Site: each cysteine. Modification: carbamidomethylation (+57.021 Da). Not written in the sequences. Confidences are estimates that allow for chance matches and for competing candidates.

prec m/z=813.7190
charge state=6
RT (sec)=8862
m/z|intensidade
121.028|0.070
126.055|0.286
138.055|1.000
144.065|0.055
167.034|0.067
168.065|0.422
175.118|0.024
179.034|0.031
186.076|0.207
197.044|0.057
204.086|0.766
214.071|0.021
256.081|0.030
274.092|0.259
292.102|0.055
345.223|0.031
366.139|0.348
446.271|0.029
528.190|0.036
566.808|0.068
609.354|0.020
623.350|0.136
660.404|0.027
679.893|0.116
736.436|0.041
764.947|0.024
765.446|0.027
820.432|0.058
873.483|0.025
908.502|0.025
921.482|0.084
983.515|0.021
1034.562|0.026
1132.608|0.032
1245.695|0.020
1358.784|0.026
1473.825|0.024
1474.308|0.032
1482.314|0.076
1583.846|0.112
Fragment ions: {"oxonium HexNAc fragment": 138.06, "oxonium HexNAc fragment": 144.07, "oxonium HexNAc-2H2O": 168.07, "y1": 175.12, "oxonium HexNAc-H2O": 186.08, "oxonium HexNAc": 204.09, "oxonium NeuAc-H2O": 274.09, "oxonium NeuAc": 292.10, "y3": 345.22, "oxonium HexHexNAc": 366.14, "y4": 446.27, "oxonium Hex2HexNAc": 528.19, "b10(2+)": 566.81, "b11(2+)": 623.35, "y6": 660.40, "b12(2+)": 679.89, "b13(2+)": 736.44, "b14(2+)": 764.95, "b14(2+)+i": 765.45, "y7": 820.43, "b17(2+)": 908.50, "y8": 921.48, "y9": 1034.56, "b10": 1132.61, "b11": 1245.70, "b12": 1358.78, "Y0(2+)": 1482.31, "Y1(2+)": 1583.85}
Best hit: LSLHRPALEDLLLGSEAN(HexNAc4Hex5NeuAc1)LTCTLTGLR
Confidence: 0.90
PTMs: an N-glycan of composition HexNAc4Hex5NeuAc1 on N18; Molecular formula: C201H338N42O94S; Explained intensity: 86%; Bond coverage: 13 of 26; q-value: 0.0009; Residues the ladder does not order: L1-D10, S15-A17, T22-L23, G25-L26

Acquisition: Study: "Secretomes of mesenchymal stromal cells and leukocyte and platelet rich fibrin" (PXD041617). The biological material was derived from Homo sapiens. Experimental condition: material: L-PRF conditioned medium; extract: conditioned medium, 3 kDa ultrafiltration. Protein digestion was performed with trypsin. Recorded with HCD fragmentation (instrument: LTQ Orbitrap Elite).